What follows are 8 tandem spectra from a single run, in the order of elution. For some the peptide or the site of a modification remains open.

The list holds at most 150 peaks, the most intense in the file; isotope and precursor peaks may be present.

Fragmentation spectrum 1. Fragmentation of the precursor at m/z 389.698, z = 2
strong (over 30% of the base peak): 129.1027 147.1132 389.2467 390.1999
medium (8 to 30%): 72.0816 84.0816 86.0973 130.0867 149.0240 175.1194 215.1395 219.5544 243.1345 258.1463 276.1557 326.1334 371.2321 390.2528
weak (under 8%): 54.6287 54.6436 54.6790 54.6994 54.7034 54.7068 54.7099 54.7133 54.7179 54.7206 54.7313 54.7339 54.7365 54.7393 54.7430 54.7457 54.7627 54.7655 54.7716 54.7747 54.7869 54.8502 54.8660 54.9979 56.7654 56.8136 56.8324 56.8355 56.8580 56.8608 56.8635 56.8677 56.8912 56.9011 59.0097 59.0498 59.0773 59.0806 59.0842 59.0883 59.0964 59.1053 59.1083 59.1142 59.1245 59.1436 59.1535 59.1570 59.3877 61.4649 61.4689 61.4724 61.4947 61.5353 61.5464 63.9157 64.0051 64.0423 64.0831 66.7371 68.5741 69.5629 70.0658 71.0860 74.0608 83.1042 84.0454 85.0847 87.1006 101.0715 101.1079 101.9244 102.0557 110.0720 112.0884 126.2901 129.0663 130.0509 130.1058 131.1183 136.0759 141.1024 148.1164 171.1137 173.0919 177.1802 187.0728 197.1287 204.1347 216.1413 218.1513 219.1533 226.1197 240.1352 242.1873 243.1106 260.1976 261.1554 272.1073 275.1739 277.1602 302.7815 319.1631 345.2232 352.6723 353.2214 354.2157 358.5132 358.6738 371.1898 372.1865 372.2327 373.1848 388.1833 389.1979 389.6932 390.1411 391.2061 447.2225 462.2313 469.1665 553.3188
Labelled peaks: none
Peptide call: not identified
Neutral mass: 777.381 Da

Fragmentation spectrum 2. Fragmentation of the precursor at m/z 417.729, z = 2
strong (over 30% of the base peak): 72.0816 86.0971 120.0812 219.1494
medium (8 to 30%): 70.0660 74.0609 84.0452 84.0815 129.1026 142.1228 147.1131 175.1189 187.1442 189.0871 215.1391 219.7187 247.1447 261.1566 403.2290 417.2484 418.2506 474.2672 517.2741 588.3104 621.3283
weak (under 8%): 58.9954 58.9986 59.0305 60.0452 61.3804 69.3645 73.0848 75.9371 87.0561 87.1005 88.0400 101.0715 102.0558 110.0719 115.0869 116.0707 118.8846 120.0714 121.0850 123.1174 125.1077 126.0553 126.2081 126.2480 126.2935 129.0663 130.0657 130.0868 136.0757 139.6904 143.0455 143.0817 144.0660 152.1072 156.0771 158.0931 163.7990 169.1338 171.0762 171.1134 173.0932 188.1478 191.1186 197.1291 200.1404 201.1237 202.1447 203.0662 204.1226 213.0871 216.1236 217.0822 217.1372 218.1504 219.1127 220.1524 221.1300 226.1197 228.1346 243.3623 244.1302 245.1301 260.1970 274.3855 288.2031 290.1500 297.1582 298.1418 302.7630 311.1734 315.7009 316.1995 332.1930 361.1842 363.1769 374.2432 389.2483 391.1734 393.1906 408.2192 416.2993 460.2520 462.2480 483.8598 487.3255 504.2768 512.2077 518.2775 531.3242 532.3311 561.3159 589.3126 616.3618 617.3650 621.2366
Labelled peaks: none
Peptide call: unidentified
Neutral mass: 833.443 Da

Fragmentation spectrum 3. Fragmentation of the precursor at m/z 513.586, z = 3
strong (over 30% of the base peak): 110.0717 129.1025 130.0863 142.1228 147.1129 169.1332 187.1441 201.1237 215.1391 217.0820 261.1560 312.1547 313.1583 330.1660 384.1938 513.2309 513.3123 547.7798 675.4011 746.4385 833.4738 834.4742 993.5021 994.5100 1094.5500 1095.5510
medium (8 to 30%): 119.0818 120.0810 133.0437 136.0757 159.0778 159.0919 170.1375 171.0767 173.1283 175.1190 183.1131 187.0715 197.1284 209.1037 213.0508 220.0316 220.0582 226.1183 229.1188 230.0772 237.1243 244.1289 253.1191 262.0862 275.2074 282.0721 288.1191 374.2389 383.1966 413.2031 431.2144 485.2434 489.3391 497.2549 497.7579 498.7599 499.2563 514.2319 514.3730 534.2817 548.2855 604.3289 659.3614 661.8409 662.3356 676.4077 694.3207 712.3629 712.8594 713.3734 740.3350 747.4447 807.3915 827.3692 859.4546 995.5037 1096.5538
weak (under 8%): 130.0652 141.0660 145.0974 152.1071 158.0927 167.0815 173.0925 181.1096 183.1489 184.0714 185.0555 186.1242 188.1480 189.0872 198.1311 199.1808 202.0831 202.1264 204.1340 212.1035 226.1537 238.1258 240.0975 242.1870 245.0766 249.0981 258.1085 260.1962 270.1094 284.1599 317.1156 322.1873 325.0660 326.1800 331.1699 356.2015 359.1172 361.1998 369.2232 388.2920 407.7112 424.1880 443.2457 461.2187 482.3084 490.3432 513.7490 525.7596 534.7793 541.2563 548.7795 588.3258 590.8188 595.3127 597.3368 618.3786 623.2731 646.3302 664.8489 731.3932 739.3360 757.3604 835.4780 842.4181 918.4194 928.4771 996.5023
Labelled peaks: [(129.1025, "y(1)-H2O"), (1094.5500, "y(9)"), (147.1129, "y(1)"), (217.0820, "b(2)"), (1095.5510, "y(9) isotope"), (547.7798, "y(9)++"), (130.0863, "y(1)-NH3"), (548.2855, "y(9)++ isotope"), (159.0919, "imm(W)"), (120.0810, "imm(F)"), (661.8409, "y(11)++"), (1096.5538, "y(9) 2nd isotope"), (604.3289, "y(10)++"), (189.0872, "a(2)"), (595.3127, "y(10)-H2O++"), (260.1962, "y(2)"), (204.1340, "y(3)++"), (242.1870, "y(2)-H2O")]
Peptide call: TDDIISWDADFLK (prob. 0.20) or DLYSWEQDIKNK (prob. 0.05) or something unlisted (prob. 0.75)
Neutral mass: 1537.736 Da

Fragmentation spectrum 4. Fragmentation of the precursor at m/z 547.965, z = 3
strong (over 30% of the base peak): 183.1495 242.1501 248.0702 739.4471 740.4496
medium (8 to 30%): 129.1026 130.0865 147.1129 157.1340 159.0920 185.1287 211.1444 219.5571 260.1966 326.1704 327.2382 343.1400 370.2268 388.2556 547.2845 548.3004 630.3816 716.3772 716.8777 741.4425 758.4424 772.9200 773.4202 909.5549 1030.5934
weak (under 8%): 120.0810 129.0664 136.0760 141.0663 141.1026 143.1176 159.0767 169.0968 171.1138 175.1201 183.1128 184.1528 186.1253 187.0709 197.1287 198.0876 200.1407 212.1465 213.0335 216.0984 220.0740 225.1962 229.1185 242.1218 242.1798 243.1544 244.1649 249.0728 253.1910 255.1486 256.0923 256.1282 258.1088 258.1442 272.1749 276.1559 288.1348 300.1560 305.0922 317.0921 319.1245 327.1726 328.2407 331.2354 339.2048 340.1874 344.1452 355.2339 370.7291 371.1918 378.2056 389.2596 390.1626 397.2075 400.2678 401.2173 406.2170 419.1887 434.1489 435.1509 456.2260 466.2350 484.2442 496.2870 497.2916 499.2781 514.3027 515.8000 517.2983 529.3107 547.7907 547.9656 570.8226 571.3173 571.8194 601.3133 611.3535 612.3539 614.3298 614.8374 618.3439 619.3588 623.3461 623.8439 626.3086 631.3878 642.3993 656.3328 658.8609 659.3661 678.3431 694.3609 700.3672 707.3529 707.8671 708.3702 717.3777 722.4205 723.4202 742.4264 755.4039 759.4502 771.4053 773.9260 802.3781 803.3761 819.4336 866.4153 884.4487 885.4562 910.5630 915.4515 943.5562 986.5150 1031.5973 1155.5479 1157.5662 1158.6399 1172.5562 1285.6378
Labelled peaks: none
Peptide call: not identified
Neutral mass: 1640.873 Da
Several fragments fit a peptide of similar m/z: ALGLPIERPK, 2+, precursor 547.34. Ions: y(1) 147.1129, b(2) 185.1287, b(3) 242.1501, y(2) 244.1649, b(4) 355.2339, y(3) 400.2678, y(4) 529.3107, y(6) 739.4471, y(8) 909.5549

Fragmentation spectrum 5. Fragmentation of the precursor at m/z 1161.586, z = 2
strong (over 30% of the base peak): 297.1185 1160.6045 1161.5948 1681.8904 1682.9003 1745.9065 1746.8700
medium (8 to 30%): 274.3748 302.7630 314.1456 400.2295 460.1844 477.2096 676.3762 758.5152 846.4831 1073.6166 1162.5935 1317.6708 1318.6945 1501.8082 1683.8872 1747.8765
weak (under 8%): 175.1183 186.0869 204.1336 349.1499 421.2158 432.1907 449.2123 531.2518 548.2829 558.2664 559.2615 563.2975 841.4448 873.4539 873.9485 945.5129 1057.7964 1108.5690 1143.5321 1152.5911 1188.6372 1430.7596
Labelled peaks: none
Peptide call: none found
Neutral mass: 2321.157 Da

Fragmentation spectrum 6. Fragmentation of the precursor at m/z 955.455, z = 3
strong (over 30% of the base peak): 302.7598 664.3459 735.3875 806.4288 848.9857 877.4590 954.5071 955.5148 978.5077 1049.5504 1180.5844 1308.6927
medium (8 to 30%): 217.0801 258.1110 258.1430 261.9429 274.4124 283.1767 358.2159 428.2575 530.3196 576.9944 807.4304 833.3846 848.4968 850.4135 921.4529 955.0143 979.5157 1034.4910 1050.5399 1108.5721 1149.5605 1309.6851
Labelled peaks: none
Peptide call: no reliable match
Neutral mass: 2863.343 Da

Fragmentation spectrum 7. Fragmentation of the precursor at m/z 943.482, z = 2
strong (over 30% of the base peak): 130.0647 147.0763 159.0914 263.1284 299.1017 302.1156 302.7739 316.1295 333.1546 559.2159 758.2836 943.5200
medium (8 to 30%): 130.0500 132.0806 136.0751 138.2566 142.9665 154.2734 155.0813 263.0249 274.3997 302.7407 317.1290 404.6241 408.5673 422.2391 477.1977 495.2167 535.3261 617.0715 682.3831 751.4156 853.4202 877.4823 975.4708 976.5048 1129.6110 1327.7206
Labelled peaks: [(159.0914, "imm(W)"), (333.1546, "y(2)"), (316.1295, "y(2)-NH3"), (559.2159, "b(6)"), (302.1156, "internal PGM(ox)"), (147.0763, "y(1)"), (495.2167, "b(6)-CH4SO"), (535.3261, "internal PPLNL"), (1327.7206, "y(11)"), (422.2391, "internal PPLN"), (130.0500, "y(1)-NH3")]
Peptide call: GAEPGM(ox)PPLNLFSLLWQ (prob. 0.60) or something unlisted (prob. 0.40)
Neutral mass: 1884.949 Da

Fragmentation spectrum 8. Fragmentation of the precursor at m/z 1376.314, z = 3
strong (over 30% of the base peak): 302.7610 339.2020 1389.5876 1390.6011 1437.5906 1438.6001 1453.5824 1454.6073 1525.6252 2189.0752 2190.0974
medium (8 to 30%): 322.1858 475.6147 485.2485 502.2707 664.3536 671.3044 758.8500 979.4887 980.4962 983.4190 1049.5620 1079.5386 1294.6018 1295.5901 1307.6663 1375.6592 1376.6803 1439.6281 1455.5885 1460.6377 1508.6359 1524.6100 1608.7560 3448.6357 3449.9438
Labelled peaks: none
Peptide call: unidentified
Neutral mass: 4125.920 Da

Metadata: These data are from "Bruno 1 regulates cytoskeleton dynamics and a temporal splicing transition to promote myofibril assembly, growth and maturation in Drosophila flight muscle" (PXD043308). Taxon: Drosophila melanogaster. Experimental condition: material: flight muscle. Proteins were proteolysed with trypsin. Fragment spectra were generated by HCD and measured on Q Exactive HF.